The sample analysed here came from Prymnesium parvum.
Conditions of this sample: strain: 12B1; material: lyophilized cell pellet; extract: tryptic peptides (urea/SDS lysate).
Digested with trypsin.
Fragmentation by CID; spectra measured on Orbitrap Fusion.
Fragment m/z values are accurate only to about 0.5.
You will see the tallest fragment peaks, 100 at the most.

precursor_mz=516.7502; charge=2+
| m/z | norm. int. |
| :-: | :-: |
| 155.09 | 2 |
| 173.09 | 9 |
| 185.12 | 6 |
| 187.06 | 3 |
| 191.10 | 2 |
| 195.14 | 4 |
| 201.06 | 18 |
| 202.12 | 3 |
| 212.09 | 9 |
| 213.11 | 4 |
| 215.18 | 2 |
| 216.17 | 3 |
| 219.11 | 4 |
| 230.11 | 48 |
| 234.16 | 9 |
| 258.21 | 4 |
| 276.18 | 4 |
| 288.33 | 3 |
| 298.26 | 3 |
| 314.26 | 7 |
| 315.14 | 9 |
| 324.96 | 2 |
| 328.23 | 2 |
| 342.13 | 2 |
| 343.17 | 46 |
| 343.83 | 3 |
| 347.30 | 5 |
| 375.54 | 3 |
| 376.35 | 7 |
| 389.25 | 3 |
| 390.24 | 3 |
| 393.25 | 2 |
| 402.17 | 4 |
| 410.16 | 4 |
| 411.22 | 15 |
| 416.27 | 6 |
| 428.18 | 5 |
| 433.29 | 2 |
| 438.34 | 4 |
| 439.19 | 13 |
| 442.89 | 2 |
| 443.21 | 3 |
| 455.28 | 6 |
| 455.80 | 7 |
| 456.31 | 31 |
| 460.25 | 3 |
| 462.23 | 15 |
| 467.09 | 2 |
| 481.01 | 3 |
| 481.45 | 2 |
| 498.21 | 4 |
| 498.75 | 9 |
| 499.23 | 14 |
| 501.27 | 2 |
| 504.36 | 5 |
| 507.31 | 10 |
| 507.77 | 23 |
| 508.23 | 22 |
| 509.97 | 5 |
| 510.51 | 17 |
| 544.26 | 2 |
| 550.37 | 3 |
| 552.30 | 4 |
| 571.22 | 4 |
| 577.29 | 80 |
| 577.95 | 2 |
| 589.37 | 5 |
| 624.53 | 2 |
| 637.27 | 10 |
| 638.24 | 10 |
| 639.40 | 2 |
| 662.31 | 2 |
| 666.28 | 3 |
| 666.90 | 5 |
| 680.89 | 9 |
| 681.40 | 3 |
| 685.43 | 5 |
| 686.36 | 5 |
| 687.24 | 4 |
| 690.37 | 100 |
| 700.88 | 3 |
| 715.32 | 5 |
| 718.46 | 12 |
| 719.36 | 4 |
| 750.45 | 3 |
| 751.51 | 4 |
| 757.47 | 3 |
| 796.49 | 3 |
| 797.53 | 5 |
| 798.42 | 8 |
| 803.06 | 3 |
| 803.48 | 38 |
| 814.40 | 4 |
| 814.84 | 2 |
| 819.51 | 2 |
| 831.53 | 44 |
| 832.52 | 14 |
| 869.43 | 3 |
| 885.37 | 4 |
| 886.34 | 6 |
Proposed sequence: DNLIDWEK [very strong]
PTMs: none | Elemental formula: C46H69N11O16 | Theoretical neutral mass: 1031.4924 Da | Precursor mass error: -6.3 ppm | Cleavages seen: 6 of 7 | Source protein: G protein-coupled receptor kinase (AB1Y20_007147, A0AB34IWA1) | Residues: 429-436 | Neutral mass: 1031.486 Da | Order not fixed by the main ion series: D1-N2
Peak labels:
ion	m/z
y5+	690.37
y4+	577.29
b2+	230.11
b3+	343.17
y6+	803.48
b4+	456.31
prec-H2O++	507.77
y3+	462.23
b4-NH3+	439.19
a3+	315.14
b2-H2O+	212.09
b7+	886.34
b4-H2O+	438.34
y2+	276.18
b5+	571.22
y2-H2O+	258.21
b7-NH3+	869.43
b6+	757.47